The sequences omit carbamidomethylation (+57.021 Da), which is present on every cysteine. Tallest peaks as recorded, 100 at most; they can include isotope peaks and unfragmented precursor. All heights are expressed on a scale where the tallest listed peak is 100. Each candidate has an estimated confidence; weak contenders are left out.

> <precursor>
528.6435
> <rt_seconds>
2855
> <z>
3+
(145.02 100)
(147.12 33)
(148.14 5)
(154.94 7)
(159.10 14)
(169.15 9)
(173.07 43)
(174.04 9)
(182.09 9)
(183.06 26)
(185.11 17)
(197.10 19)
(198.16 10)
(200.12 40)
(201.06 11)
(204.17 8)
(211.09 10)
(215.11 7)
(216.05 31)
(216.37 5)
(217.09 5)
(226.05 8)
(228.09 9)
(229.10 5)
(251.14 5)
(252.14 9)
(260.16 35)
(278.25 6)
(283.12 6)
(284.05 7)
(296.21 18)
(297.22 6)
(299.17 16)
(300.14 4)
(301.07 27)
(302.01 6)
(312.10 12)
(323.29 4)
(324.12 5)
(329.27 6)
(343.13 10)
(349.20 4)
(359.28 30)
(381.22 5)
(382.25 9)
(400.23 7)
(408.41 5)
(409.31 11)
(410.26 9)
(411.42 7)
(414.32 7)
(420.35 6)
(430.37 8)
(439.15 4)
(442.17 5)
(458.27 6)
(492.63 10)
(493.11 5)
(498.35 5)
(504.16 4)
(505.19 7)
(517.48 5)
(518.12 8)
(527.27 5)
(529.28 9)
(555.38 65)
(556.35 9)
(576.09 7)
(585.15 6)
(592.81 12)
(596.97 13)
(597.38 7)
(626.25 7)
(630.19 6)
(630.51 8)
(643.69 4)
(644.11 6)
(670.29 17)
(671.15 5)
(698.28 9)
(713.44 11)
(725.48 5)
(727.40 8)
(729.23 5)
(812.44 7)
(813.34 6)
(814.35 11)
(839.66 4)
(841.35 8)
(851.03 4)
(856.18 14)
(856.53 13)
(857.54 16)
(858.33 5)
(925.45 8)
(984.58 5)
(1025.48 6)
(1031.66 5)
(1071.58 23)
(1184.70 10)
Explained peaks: a2 (145.02) | y1 (147.12) | immonium W (159.10) | b2 (173.07) | y2 (260.16) | b3-H2O (283.12) | b3-NH3 (284.05) | b3 (301.07) | y3 (359.28) | b4-H2O (382.25) | b4 (400.23) | y4 (458.27) | y8²⁺ (492.63) | y5 (555.38) | y5 M+1 (556.35) | y10²⁺ (592.81) | y6 (670.29) | y6 M+1 (671.15) | y7 (856.53) | y8 (984.58) | y9 (1071.58) | y10 (1184.70)
Sequence: TAQVLSKWDPVVLK
Estimated probability: 0.99
Other possibilities: none
Mods: none
Elemental formula: C74H122N18O20
Monoisotopic mass: 1582.9083 Da
Mass error: +0.2 ppm
Matched intensity: 42%
Bonds covered: 12 of 13
Observed mass: 1582.909 Da

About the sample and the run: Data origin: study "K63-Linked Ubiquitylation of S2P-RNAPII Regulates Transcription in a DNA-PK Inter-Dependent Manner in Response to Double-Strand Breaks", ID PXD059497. Sample: Homo sapiens. The sample: strain: U2OS; material: cell lysate immunoprecipitate; treatment: neocarzinostatin; time: 2 h; antibody: control IgG; extract: immunoprecipitation, on-bead digestion. The digesting enzyme was trypsin. Instrument used: Orbitrap Fusion Lumos. Fragmentation used: HCD. Fragments were measured at unit resolution, so match them within 0.5 m/z.